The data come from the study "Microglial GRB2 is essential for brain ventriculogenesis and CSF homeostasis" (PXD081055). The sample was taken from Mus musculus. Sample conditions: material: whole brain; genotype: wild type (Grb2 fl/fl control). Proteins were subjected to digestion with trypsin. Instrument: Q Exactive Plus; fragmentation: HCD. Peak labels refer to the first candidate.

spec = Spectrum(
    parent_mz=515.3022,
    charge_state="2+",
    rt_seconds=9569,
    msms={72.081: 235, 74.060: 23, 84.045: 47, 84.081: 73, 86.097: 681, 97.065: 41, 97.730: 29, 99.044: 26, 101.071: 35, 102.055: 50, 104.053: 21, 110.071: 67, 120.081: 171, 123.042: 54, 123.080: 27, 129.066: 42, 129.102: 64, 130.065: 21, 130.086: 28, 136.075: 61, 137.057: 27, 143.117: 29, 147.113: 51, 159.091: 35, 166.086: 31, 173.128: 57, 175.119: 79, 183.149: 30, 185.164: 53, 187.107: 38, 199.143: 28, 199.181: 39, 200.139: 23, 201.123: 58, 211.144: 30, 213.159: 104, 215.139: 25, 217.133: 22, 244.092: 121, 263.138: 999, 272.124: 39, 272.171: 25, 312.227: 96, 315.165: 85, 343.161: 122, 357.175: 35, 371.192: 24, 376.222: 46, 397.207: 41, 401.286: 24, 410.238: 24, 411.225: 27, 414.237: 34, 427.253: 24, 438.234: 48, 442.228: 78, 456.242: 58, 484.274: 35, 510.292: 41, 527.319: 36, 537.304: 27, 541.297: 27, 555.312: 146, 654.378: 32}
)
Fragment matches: 263.14 = y(2) | 86.10 = immonium L/I | 72.08 = immonium V | 120.08 = immonium F | 555.31 = b(6) | 343.16 = b(4) | 244.09 = b(3) | 213.16 = internal VL | 312.23 = internal VVL | 315.17 = a(4) | 442.23 = b(5) | 185.16 = internal VL-28 | 376.22 = y(3) | 129.07 = b(2) | 272.12 = internal GDV | 527.32 = a(6) | 101.07 = a(2) | 654.38 = b(7) | 166.09 = y(1) | 211.14 = internal IP | 183.15 = internal IP-28 | 199.14 = internal VV | 537.30 = b(6)-18 | 371.19 = internal GDVV | 427.25 = internal DVVL
First choice: AGDVVLVIPF [99%]
Mods: none
Theoretical neutral mass: 1028.5906 Da
Error: -0.8 ppm
Explained intensity: 68%
Bond coverage: 8 of 9
Protein: Myc box-dependent-interacting protein 1 (Bin1, O08539)
Organism: Mus musculus
Cleavage: one end was not made by the enzyme
Order not fixed by the main ion series: A1-G2